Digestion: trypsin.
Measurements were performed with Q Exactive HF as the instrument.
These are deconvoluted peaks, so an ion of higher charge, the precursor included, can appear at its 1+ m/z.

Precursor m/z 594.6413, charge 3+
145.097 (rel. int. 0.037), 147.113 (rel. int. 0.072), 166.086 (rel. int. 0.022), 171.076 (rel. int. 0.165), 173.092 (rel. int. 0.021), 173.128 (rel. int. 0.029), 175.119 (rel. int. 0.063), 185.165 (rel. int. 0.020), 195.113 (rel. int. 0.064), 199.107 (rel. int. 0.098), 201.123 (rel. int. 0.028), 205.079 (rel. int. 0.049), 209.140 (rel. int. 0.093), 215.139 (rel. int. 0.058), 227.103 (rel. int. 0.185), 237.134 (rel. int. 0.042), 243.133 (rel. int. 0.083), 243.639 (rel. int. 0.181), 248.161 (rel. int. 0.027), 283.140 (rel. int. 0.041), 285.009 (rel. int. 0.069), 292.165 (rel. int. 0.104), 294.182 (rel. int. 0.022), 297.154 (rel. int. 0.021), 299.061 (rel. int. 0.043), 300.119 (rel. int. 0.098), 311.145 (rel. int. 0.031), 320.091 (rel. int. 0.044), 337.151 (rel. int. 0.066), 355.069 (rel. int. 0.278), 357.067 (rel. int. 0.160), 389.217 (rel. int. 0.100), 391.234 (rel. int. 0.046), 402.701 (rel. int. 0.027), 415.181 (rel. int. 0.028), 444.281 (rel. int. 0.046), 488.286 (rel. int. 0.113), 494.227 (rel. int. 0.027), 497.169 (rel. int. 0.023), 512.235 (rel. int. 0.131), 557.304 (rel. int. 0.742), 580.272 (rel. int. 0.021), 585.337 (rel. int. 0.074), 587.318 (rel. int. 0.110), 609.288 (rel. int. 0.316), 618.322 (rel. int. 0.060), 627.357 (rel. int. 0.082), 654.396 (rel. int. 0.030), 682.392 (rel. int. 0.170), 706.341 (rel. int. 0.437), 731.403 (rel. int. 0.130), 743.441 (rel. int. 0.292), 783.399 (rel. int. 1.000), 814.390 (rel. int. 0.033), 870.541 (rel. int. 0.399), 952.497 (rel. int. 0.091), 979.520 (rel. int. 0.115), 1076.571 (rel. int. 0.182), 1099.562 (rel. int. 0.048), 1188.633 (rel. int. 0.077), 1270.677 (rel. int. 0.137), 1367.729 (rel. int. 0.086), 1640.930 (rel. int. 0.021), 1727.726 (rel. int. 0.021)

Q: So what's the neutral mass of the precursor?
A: M = (m/z − 1.00728) × 3 = 1780.902 Da.

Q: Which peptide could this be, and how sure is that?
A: STEPPPPPPVPEPANAGK
Assignment confidence: 0.99
Next best: none

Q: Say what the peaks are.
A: y8 = 783.399, y6 = 557.304, b7 = 706.341, b6 = 609.288, internal-EP = 227.103, y11 = 1076.571, b2-H2O = 171.076, y13 = 1270.677, b5 = 512.235, y10 = 979.520, internal-PPPPV = 488.286, y12 2+ = 587.318, internal-PPP = 292.165, y4 = 389.217, b3-H2O = 300.119, internal-EP-CO = 199.107, y14 = 1367.729, internal-PPPPPV = 585.337, y1 = 147.113, y4 2+ = 195.113, internal-PPPV = 391.234, internal-PAN = 283.140, b4 = 415.181, b5-H2O = 494.227, internal-PPV = 294.182, internal-PEPANA = 580.272

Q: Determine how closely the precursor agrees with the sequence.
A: The error is +1.4 ppm relative to the theoretical m/z of 594.6405.